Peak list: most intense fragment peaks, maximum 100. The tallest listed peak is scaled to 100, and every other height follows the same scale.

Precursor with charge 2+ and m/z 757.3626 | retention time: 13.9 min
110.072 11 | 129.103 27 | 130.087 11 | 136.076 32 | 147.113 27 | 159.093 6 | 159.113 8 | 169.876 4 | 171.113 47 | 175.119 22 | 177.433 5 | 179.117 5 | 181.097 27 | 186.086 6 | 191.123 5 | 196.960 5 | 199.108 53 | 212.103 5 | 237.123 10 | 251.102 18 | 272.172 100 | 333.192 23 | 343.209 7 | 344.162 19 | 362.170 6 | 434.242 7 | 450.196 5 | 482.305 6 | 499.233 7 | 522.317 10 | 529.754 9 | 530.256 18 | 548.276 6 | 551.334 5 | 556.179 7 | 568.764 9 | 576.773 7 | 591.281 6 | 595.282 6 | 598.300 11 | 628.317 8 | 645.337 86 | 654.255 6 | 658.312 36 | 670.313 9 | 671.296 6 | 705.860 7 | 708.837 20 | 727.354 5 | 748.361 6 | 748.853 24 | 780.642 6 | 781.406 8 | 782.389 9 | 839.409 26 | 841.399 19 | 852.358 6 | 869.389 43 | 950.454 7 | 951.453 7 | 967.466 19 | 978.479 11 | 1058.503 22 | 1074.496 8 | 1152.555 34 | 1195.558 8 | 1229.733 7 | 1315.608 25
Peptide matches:
  PTYGQQGHPNTWK (almost certain, 99%)
Mods: none | Elemental formula: C68H96N20O20 | Precursor mass error: -0.2 ppm | Intensity explained: 65% | Protein match: Lipoma-preferred partner (LPP, Q93052) | Protein's organism: Homo sapiens | Precursor neutral mass: 1512.711 Da | Order not fixed by the main ion series: G4-Q5
Identified fragments: 645.337 [y5] | 199.108 [b2] | 171.113 [a2] | 869.389 [b8] | 658.312 [y11++] | 1152.555 [y10] | 136.076 [imm. Y] | 147.113 [y1] | 129.103 [y1-H2O] | 181.097 [b2-H2O] | 839.409 [y7] | 1315.608 [y11] | 748.853 [prec-NH3++] | 333.192 [y2] | 708.837 [y12++] | 344.162 [b3-H2O] | 841.399 [a8] | 967.466 [y8] | 130.087 [y1-NH3] | 110.072 [imm. H] | 782.389 [y6] | 628.317 [y5-NH3] | 951.453 [y8-NH3 M+1] | 434.242 [y3] | 576.773 [y10++] | 499.233 [int(PNTW)] | 950.454 [y8-NH3] | 159.093 [imm. W] | 362.170 [b3] | 852.358 [b8-NH3] | 748.361 [prec-H2O++] | 548.276 [y4] | 186.086 [int(GQ)] | 450.196 [int(TYGQ)] | 212.103 [int(PN)]

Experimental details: Organism of origin: Homo sapiens. Sample details: run type: fraction series; strain: MHCC97H; material: cells; health: hepatocellular carcinoma; method: Q Exactive, data-dependent LC-MS/MS; fraction: fraction 20. Fragmentation | HCD.